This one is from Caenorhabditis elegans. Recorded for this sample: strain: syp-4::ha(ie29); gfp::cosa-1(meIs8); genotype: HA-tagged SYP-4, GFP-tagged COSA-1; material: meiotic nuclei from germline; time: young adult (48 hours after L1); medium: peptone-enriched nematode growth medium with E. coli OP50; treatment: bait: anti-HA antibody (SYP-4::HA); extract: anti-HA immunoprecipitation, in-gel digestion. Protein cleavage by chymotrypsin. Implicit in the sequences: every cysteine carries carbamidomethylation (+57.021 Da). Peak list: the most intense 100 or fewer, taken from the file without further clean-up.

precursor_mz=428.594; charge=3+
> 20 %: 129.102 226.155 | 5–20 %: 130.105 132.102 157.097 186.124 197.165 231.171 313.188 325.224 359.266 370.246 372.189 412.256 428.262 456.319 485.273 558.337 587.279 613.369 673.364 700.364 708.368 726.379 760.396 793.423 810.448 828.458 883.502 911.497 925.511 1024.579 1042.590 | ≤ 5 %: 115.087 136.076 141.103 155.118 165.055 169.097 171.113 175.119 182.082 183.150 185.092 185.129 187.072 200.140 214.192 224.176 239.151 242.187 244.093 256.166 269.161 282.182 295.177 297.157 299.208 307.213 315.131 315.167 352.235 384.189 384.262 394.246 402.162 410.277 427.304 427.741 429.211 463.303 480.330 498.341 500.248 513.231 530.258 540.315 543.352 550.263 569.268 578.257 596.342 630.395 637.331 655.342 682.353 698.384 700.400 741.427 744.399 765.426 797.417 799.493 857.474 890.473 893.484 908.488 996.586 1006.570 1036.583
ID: KIGKADQSPKVL (0.99)
Share of listed intensity explained: 28%
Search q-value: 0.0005
Source protein: Glyoxalase 1 (glod-4, Q09253)
Position in protein: 123-134
Taxon: Caenorhabditis elegans
Observed mass: 1282.760 Da
Peak identities:
y(1) 132.10
b(3)-H2O++ 141.10
a(2) 214.19
b(2)-H2O 224.18
y(2) 231.17
b(2) 242.19
b(3)-NH3 282.18
int(SPK-H2O) 295.18
b(3) 299.21
int(SPK) 313.19
int(ADQ) 315.13
int(KAD) 315.17
int(PKV) 325.22
y(3) 359.27
int(IGKA) 370.25
int(GKAD) 372.19
int(ADQS) 402.16
b(4)-NH3 410.28
int(SPKV) 412.26
y(4) 456.32
b(5)-H2O 480.33
b(5) 498.34
y(5) 543.35
b(6)-NH3 596.34
b(6) 613.37
b(7) 741.43
b(8)-H2O 810.45
b(8) 828.46
y(8) 857.47
b(9)-NH3 908.49
b(9) 925.51
y(10)-H2O 1024.58
b(10)-NH3 1036.58
y(10) 1042.59